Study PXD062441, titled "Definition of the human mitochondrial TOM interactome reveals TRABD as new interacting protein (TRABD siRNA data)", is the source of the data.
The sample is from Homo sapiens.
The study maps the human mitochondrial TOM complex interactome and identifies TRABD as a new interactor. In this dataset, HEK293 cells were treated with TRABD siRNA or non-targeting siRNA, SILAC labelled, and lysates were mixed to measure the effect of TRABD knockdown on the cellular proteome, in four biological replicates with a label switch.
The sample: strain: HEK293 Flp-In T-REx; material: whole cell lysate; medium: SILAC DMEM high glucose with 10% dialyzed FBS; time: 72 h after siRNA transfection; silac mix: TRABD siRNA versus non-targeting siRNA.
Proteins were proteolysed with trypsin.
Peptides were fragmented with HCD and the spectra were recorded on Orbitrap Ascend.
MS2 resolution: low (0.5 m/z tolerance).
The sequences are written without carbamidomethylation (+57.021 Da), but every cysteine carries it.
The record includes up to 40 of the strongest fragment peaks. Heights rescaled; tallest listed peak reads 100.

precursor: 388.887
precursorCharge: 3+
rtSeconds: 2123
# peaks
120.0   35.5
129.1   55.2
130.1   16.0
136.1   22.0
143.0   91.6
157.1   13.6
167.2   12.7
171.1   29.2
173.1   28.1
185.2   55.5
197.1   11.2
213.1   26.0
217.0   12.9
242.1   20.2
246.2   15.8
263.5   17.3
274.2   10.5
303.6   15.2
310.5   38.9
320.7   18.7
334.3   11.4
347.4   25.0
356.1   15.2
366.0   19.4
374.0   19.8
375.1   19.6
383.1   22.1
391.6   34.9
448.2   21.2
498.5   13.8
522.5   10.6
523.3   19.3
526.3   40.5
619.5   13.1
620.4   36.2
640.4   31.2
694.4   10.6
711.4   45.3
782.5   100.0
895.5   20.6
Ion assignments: y1 +R[Label:13C(6)15N(4)] = 185.2 | y4 +HFG = 526.3 | y5 +N = 640.4 | y6 +A = 711.4 | y6²⁺ = 356.1 | y7 +A = 782.5 | y7²⁺ = 391.6 | y8 +L = 895.5 | y8²⁺ = 448.2 | b2 +AV = 171.1 | y1-H2O = 167.2 | y6-NH3 = 694.4 | a2 = 143.0 | y2 or a3 = 242.1 | b6²⁺ or y4²⁺ = 263.5 | F immonium = 120.0
First choice: AVVLAANHFGR[Label:13C(6)15N(4)] [99%]
PTMs: a heavy SILAC label on R11 | Intensity explained: 54% | Protein: NAD(P) transhydrogenase, mitochondrial (NNT, Q13423) | Species: Homo sapiens | Measured neutral mass: 1163.639 Da | Stretches of unproven order: A1-V2, H8-G10